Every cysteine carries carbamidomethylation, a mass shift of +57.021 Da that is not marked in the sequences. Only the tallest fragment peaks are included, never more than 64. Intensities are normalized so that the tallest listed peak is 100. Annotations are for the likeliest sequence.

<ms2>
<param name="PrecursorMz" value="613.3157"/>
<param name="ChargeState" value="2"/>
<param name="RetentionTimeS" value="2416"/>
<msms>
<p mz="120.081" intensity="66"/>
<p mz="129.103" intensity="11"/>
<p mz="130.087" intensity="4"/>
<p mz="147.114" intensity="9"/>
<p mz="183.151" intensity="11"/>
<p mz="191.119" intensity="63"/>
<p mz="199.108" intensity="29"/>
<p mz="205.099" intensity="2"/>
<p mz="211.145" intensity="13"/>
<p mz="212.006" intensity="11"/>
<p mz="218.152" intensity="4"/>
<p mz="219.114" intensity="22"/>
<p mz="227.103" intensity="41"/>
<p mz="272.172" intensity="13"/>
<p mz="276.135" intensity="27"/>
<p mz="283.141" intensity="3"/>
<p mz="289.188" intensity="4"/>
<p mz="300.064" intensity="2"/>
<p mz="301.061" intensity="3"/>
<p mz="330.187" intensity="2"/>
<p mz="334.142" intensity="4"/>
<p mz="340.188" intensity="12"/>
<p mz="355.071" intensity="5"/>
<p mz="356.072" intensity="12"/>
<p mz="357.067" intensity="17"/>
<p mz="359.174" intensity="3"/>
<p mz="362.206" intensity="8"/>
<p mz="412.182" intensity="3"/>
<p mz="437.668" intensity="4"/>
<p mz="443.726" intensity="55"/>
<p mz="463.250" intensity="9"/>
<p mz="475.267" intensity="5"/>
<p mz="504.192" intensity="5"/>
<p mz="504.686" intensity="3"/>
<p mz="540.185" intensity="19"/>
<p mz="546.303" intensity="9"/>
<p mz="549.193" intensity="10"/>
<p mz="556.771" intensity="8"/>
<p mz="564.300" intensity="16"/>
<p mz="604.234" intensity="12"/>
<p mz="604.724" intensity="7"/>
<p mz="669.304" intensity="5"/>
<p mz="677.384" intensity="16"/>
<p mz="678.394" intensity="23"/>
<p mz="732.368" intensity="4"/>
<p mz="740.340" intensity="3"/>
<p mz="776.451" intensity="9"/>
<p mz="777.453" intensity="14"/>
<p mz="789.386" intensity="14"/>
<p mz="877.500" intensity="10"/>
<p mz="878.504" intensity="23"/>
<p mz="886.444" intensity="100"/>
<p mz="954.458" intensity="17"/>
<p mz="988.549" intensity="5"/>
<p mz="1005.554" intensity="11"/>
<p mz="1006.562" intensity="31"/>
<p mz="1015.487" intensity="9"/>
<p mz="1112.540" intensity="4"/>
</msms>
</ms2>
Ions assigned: 129.103: y1-H2O, 130.087: y1-NH3, 147.114: y1, 183.151: a2, 211.145: b2, 218.152: y2, 289.188: y3, 340.188: b3, 412.182: internal-PGGEA, 443.726: y9^2, 475.267: y4, 546.303: y5, 556.771: y11^2, 732.368: y7, 789.386: y8, 886.444: y9, 1015.487: y10, 1112.540: y11
Match: IPEPGGEAWAAK
Posterior probability: 99%
Molecular formula: C56H84N14O17
Calculated monoisotopic mass: 1224.6139 Da
Intensity explained: 32%
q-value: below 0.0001
From protein: AMP nucleosidase (BruAb2_0967, Q576T6)
Protein's organism: Brucella abortus
Stretches of unproven order: G6-E7
Apparently also in the isolation window: AFGATVITTAGSK [z=2] - 219.114: b2, 276.135: b3, 362.206: y4, 463.250: y5, 564.300: y6, 677.384: y7, 776.451: y8, 877.500: y9, 1005.554: y11

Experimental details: The analysed material came from Brucella abortus. Sample details: strain: 104-M; material: cells. Proteolytic enzyme: trypsin. MS used: Q Exactive.